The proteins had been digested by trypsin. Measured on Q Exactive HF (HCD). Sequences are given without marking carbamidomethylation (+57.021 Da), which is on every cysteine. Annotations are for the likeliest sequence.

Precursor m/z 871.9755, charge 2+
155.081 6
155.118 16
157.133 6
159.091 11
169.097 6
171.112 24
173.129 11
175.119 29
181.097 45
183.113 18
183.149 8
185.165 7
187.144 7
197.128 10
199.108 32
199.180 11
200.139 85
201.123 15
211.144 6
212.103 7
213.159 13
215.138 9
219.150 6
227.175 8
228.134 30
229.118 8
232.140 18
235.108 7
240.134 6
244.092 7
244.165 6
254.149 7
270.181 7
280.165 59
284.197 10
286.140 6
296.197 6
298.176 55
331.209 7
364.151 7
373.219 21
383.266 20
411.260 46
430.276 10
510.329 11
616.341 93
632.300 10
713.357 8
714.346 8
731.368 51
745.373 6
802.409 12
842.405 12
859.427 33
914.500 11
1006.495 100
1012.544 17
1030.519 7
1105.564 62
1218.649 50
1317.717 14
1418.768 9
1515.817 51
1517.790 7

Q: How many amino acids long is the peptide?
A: Length: 16 residues.

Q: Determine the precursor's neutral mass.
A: 1741.936 Da, calculated as (m/z − 1.00728) × 2.

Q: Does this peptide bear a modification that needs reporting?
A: Yes, it carries deamidation on N10.

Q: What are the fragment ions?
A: 175.119: y1 +R, 232.140: y2 +G, 331.209: y3 +V, 430.276: y4 +V, 616.341: y6 +GE, 731.368: y7 +N(deam), 859.427: y8 +Q, 1006.495: y9 +F, 1105.564: y10 +V, 1218.649: y11 +L, 1317.717: y12 +V, 1418.768: y13 +T, 1515.817: y14 +P, 228.134: b2 +NI, 713.357: y7-H2O, 714.346: y7-NH3, 842.405: y8-NH3, 200.139: a2, 171.112: int PT-CO, 173.129: int TV-CO, 181.097: int PT-H2O, 183.113: int TV-H2O, 183.149: int IP-CO, 185.165: int VL-CO, 199.108: int PT, 201.123: int TV, 211.144: int IP, 213.159: int VL, 229.118: int EV, 244.092: int QN(deam), 280.165: int PTV-H2O, 286.140: int GEV, 298.176: int PTV, 411.260: int IPTV, 510.329: int PTVLV

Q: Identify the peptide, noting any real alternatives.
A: NIPTVLVFQN(deam)GEVVGR, very strong

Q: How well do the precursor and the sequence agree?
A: +0.1 ppm, based on a calculated m/z of 871.9754.

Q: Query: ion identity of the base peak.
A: The ion y9 gives the peak at m/z 1006.495; it corresponds to the last 9 residues (FQNGEVVGR), charge 1+.

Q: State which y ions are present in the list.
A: y1, y2, y3, y4, y6, y7, y8, y9, y10, y11, y12, y13 and y14.